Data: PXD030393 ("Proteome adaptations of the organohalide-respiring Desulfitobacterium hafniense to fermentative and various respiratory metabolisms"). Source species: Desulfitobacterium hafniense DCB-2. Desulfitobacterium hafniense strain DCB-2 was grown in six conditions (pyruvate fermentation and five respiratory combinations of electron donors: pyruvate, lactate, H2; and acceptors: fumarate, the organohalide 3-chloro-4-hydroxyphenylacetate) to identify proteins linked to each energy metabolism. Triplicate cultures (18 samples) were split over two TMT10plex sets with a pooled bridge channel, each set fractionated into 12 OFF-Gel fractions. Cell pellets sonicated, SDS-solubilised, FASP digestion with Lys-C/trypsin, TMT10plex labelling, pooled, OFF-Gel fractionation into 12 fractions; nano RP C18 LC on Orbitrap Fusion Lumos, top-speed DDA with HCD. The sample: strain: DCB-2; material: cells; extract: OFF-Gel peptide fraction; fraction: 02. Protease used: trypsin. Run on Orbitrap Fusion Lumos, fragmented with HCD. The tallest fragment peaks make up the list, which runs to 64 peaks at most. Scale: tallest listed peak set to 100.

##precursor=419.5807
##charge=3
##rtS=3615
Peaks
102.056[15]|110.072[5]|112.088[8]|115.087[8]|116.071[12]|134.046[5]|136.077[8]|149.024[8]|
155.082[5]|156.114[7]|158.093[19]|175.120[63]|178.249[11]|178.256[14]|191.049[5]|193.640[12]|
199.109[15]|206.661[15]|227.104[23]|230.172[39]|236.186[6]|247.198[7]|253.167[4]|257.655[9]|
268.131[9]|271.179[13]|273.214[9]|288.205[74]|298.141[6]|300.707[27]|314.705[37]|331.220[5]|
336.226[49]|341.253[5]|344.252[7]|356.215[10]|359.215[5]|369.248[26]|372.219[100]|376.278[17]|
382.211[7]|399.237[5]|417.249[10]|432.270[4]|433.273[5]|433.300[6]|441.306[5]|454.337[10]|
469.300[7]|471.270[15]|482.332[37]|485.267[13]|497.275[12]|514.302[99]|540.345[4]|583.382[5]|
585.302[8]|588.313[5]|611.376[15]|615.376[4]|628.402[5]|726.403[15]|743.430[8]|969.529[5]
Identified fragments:
Imm-E: 102.06
Imm-R-NH3: 112.09
y1-NH3+: 158.09
y1+: 175.12
b1++: 193.64
internal PE-CO: 199.11
internal PE: 227.10
intact tag: 230.17
y4++: 257.66
y2-NH3+: 271.18
y2+: 288.21
b3++: 314.71
b4++: 372.22
y3-H2O+: 399.24
y3+: 417.25
b2-NH3+: 482.33
b6++: 485.27
y4-NH3+: 497.28
y4+: 514.30
b3-NH3+: 611.38
b3+: 628.40
b4-NH3+: 726.40
b4+: 743.43
b6+: 969.53
Peptide call: (tmt)-RLEDPELR
Estimated probability: 99%
Molecular formula: C51[13C]4H94N15[15N]O17
Monoisotopic mass: 1255.7087 Da
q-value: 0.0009
Protein: N-acyl-D-amino-acid deacylase (Dhaf_2958, B8FYQ8)
Location: 312-319
Organism: Desulfitobacterium hafniense
Observed mass: 1255.720 Da
Stretches of unproven order: L2-E3